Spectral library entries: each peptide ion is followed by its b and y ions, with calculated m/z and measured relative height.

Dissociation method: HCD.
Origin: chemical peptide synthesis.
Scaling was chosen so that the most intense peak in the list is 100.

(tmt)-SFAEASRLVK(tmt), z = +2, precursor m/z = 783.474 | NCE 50
mass=317.202;height=100 [b1],
mass=376.276;height=61 [y1],
mass=464.271;height=70 [b2],
mass=475.344;height=23 [y2],
mass=489.764;height=5 [b7++],
mass=535.308;height=58 [b3],
mass=588.428;height=13 [y3],
mass=664.350;height=90 [b4],
mass=735.387;height=41 [b5],
mass=822.419;height=26 [b6],
mass=902.598;height=6 [y6],
mass=978.521;height=7 [b7],
mass=1102.678;height=5 [y8]

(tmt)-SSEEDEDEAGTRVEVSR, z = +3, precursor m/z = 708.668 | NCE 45
mass=175.119;height=99 [y1],
mass=262.151;height=19 [y2],
mass=317.202;height=25 [b1],
mass=361.219;height=36 [y3],
mass=373.219;height=2 [y6++],
mass=404.234;height=24 [b2],
mass=423.743;height=3 [y7++],
mass=452.254;height=6 [y8++],
mass=487.773;height=36 [y9++],
mass=490.262;height=28 [y4],
mass=533.277;height=60 [b3],
mass=552.294;height=47 [y10++],
mass=589.330;height=44 [y5],
mass=609.807;height=6 [y11++],
mass=662.319;height=46 [b4],
mass=674.329;height=19 [y12++],
mass=731.842;height=4 [y13++],
mass=768.337;height=4 [b12++],
mass=777.346;height=100 [b5],
mass=796.363;height=4 [y14++],
mass=860.885;height=3 [y15++],
mass=882.392;height=5 [b14++],
mass=903.501;height=3 [y8],
mass=904.401;height=3 [y16++],
mass=906.389;height=20 [b6],
mass=975.442;height=5 [b16++],
mass=1021.416;height=65 [b7],
mass=1150.458;height=12 [b8],
mass=1278.517;height=2 [b10]

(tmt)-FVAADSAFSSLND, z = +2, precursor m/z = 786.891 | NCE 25
mass=134.045;height=2 [y1],
mass=248.088;height=51 [y2],
mass=361.172;height=13 [y3],
mass=377.239;height=4 [b1],
mass=448.204;height=6 [y4],
mass=476.307;height=4 [b2],
mass=535.236;height=11 [y5],
mass=547.344;height=5 [b3],
mass=618.381;height=7 [b4],
mass=682.304;height=5 [y6],
mass=733.408;height=15 [b5],
mass=820.440;height=19 [b6],
mass=891.477;height=100 [b7],
mass=1038.546;height=43 [b8],
mass=1125.578;height=28 [b9],
mass=1212.610;height=13 [b10],
mass=1325.694;height=14 [b11]

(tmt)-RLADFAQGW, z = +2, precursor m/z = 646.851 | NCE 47
mass=205.097;height=17 [y1],
mass=262.119;height=8 [y2],
mass=343.213;height=100 [b4++],
mass=386.271;height=11 [b1],
mass=416.748;height=8 [b5++],
mass=452.266;height=3 [b6++],
mass=499.355;height=3 [b2],
mass=516.295;height=2 [b7++],
mass=570.393;height=8 [b3],
mass=685.419;height=55 [b4],
mass=832.488;height=11 [b5],
mass=903.525;height=5 [b6]

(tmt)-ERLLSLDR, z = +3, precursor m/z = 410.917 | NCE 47
mass=175.119;height=100 [y1],
mass=258.161;height=24 [b2++],
mass=290.146;height=12 [y2],
mass=314.703;height=4 [b3++],
mass=359.213;height=28 [b1],
mass=371.245;height=4 [b4++],
mass=403.230;height=10 [y3],
mass=414.761;height=4 [b5++],
mass=471.303;height=7 [b6++],
mass=490.262;height=32 [y4],
mass=515.314;height=2 [b2],
mass=603.346;height=14 [y5],
mass=628.398;height=2 [b3],
mass=716.430;height=6 [y6],
mass=741.482;height=1 [b4]

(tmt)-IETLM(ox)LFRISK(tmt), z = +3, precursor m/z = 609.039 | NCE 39
mass=343.254;height=50 [b1],
mass=366.750;height=5 [y4++],
mass=376.276;height=38 [y1],
mass=440.284;height=10 [y5++],
mass=463.308;height=100 [y2],
mass=472.297;height=46 [b2],
mass=496.826;height=15 [y6++],
mass=573.345;height=77 [b3],
mass=576.392;height=79 [y3],
mass=625.362;height=4 [b8++],
mass=686.429;height=71 [b4],
mass=833.464;height=19 [b5],
mass=879.561;height=4 [y5],
mass=946.548;height=6 [b6],
mass=992.645;height=4 [y6],
mass=1249.718;height=3 [b8],
mass=1449.834;height=34 [b10]

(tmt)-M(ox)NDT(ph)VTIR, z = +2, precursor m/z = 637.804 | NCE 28
mass=175.119;height=85 [y1],
mass=288.203;height=36 [y2],
mass=377.206;height=12 [b1],
mass=389.251;height=85 [y3],
mass=488.319;height=100 [y4],
mass=491.249;height=3 [b2],
mass=669.333;height=12 [y5],
mass=787.289;height=7 [b4],
mass=886.358;height=2 [b5],
mass=898.403;height=4 [y7],
mass=987.406;height=4 [b6],
mass=1100.490;height=6 [b7]

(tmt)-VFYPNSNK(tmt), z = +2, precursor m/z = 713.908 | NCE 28
mass=329.239;height=59 [b1],
mass=376.276;height=11 [y1],
mass=394.727;height=8 [y5++],
mass=476.307;height=47 [b2],
mass=490.319;height=8 [y2],
mass=577.351;height=7 [y3],
mass=639.370;height=62 [b3],
mass=691.394;height=8 [y4],
mass=788.446;height=100 [y5],
mass=850.466;height=4 [b5],
mass=937.498;height=3 [b6],
mass=951.510;height=27 [y6],
mass=1051.541;height=3 [b7],
mass=1098.578;height=38 [y7]

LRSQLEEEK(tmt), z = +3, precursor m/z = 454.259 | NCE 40
mass=253.163;height=28 [y2++],
mass=270.192;height=13 [b2],
mass=357.224;height=15 [b3],
mass=376.276;height=100 [y1],
mass=485.283;height=83 [b4],
mass=505.318;height=49 [y2],
mass=598.367;height=26 [b5],
mass=624.343;height=1 [y8++],
mass=634.361;height=40 [y3],
mass=727.410;height=20 [b6],
mass=763.404;height=9 [y4],
mass=856.452;height=4 [b7]